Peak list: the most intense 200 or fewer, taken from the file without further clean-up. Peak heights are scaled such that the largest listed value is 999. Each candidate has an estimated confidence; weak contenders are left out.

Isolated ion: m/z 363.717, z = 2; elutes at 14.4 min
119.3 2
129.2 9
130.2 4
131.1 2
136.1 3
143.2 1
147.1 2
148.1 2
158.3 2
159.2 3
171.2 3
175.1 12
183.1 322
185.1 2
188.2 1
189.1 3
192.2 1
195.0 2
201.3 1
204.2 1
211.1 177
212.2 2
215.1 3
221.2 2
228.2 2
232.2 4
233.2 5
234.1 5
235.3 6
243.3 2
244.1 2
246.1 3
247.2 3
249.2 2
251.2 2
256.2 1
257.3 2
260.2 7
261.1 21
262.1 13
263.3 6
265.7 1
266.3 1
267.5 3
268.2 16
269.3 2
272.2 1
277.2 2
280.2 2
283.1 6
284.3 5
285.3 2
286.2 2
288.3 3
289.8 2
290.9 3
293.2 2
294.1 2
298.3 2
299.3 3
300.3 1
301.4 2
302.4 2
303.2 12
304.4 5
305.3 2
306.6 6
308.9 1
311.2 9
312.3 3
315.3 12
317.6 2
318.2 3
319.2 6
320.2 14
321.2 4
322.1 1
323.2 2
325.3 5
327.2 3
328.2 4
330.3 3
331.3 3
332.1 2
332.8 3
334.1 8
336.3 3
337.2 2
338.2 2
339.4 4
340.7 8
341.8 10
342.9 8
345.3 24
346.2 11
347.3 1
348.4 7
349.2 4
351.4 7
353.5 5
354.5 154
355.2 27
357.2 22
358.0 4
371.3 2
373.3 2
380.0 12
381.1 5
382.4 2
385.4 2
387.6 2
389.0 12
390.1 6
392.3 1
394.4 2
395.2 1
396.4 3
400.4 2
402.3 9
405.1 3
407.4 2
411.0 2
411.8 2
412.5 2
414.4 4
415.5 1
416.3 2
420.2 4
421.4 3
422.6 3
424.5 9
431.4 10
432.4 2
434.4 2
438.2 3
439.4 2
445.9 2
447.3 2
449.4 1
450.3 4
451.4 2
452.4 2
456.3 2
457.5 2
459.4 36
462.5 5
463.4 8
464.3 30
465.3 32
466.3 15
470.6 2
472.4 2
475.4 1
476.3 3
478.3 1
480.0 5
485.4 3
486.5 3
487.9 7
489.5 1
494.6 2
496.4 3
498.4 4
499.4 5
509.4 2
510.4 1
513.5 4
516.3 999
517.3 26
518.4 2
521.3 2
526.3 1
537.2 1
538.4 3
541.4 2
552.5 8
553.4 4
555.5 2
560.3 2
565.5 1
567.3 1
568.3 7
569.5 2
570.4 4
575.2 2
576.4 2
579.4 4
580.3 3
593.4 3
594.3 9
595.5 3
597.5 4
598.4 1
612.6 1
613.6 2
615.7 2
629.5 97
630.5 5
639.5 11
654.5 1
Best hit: PIGGVQR (prob. 99%)
Formula: C31H55N11O9 | Monoisotopic mass: 725.4184 Da | Share of listed intensity explained: 68% | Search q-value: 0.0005 | Taxon: Bacillus subtilis | Residues the ladder does not order: G4-R7
Fragment annotation:
  183.1 a2
  211.1 b2
  354.5 precursor-H2O++
  459.4 y4
  516.3 y5
  517.3 y5 M+1
  629.5 y6
  630.5 y6 M+1

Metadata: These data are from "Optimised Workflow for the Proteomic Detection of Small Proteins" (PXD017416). Source species: Bacillus subtilis subsp. subtilis str. 168. Recorded for this sample: strain: 168 trp+; material: cells; extract: trypsin digest; method: LTQ Orbitrap Elite, CID. The enzyme used for digestion was trypsin. Fragmentation method: CID. The fragment scans are low resolution (about ±0.5 m/z).